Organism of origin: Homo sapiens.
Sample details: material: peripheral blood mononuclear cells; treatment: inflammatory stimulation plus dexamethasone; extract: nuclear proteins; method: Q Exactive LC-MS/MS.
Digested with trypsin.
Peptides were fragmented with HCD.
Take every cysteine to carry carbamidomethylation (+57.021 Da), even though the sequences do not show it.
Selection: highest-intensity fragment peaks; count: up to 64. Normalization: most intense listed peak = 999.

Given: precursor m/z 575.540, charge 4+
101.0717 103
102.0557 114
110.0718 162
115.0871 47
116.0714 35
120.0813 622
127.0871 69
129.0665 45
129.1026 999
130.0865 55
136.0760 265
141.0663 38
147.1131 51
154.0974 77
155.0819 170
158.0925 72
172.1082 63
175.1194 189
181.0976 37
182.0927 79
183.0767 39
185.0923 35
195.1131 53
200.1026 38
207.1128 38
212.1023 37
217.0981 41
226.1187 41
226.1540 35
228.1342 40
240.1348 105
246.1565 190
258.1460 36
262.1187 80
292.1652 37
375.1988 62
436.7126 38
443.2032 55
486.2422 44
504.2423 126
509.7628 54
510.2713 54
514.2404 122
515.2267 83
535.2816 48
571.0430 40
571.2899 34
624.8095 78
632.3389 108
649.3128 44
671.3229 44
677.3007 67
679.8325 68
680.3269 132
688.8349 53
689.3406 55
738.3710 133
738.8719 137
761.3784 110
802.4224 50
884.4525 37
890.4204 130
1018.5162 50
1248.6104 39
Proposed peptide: QAFNAYKVQTEKEEKEEAR selected as M+1 90%
Modifications: none
Observed mass: 2298.131 Da (M+1 peak)
Stretches of unproven order: Q1-A2, F3-Y6, T10-E11
Labelled peaks:
101.0717 103 a1
102.0557 114 imm E
110.0718 162 ?
115.0871 47 ?
116.0714 35 ?
120.0813 622 imm F
127.0871 69 ?
129.0665 45 ?
129.1026 999 ?
130.0865 55 ?
136.0760 265 imm Y
141.0663 38 ?
147.1131 51 ?
154.0974 77 ?
155.0819 170 ?
158.0925 72 y1-NH3
172.1082 63 a2
175.1194 189 y1
181.0976 37 ?
182.0927 79 b2-H2O
183.0767 39 b2-NH3
185.0923 35 ?
195.1131 53 ?
200.1026 38 b2
207.1128 38 ?
212.1023 37 ?
217.0981 41 ?
226.1187 41 ?
226.1540 35 ?
228.1342 40 internal VQ
240.1348 105 internal EK-H2O
246.1565 190 y2
258.1460 36 internal EK
262.1187 80 internal FN
292.1652 37 internal YK
375.1988 62 y3
436.7126 38 y7-H2O++
443.2032 55 b4-H2O
486.2422 44 ?
504.2423 126 y4
509.7628 54 y8++
510.2713 54 ?
514.2404 122 b5-H2O
515.2267 83 b5-NH3
535.2816 48 y13+++
571.0430 40 ?
571.2899 34 ?
624.8095 78 y10++
632.3389 108 y5
649.3128 44 ?
671.3229 44 ?
677.3007 67 b6-H2O
679.8325 68 y11-H2O++
680.3269 132 y11-NH3++
688.8349 53 y11++
689.3406 55 y11++ isotope
738.3710 133 y12++
738.8719 137 y12++ isotope
761.3784 110 y6
802.4224 50 y13++
884.4525 37 ?
890.4204 130 y7
1018.5162 50 y8
1248.6104 39 y10